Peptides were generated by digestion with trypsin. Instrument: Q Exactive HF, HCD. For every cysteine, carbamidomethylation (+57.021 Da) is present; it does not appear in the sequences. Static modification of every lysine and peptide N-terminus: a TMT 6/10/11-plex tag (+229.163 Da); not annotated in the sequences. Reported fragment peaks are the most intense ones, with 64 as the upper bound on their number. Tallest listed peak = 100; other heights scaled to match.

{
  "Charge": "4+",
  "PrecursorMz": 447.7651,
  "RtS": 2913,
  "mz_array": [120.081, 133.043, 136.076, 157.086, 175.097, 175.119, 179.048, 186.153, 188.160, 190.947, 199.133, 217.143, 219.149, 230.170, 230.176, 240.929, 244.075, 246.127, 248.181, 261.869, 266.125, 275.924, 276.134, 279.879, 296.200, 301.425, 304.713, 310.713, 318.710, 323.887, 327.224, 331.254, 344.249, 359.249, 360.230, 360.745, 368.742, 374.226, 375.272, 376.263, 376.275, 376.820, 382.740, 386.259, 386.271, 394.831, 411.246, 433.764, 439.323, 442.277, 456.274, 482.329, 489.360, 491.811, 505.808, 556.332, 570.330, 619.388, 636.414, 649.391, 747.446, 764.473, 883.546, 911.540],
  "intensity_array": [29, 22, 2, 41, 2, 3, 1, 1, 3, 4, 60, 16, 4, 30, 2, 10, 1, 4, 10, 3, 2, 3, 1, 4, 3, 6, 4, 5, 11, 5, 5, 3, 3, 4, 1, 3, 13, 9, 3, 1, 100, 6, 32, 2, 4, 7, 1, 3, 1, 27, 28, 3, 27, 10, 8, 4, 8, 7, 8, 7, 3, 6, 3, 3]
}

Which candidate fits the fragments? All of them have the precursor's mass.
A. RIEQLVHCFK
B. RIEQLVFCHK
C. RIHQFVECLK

C, i.e. RIHQFVECLK.

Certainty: very strong
Interpreted peaks:
376.275 y1
489.360 y2
649.391 y3
386.271 b1
636.414 b3
318.710 b3^2+
764.473 b4
382.740 b4^2+
911.540 b5
456.274 b5^2+
505.808 b6^2+
570.330 b7^2+
359.249 y1-NH3
482.329 b2-NH3
619.388 b3-NH3
747.446 b4-NH3
374.226 b4-NH3^2+
883.546 a5
266.125 int(HQ)
276.134 int(QF)
120.081 imm. F
133.043 imm. C(cam)
230.170 intact tag